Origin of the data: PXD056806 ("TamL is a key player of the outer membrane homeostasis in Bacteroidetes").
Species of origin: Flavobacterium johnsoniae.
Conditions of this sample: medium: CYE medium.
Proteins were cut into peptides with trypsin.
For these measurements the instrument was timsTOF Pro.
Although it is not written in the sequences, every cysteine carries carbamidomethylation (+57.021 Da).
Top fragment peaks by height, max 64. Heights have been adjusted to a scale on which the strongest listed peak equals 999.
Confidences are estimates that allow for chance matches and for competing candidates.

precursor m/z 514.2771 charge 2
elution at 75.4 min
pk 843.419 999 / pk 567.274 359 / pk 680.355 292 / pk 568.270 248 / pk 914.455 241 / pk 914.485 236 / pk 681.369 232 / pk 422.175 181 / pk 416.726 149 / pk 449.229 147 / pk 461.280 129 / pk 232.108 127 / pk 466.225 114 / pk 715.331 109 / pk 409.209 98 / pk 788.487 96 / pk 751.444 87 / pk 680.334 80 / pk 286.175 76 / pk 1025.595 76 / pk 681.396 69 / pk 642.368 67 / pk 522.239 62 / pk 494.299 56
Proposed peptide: LAYITGFDK [secure, 99%]
Elemental formula: C49H74N10O14
Matched intensity: 52%
Bond coverage: 6 of 8
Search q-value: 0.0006
Specificity: one end was not made by the enzyme
Residues the ladder does not order: F7-K9
Identified fragments: 409.209 -> y3, 461.280 -> b4, 466.225 -> y4, 567.274 -> y5, 680.355 -> y6, 843.419 -> y7, 914.455 -> y8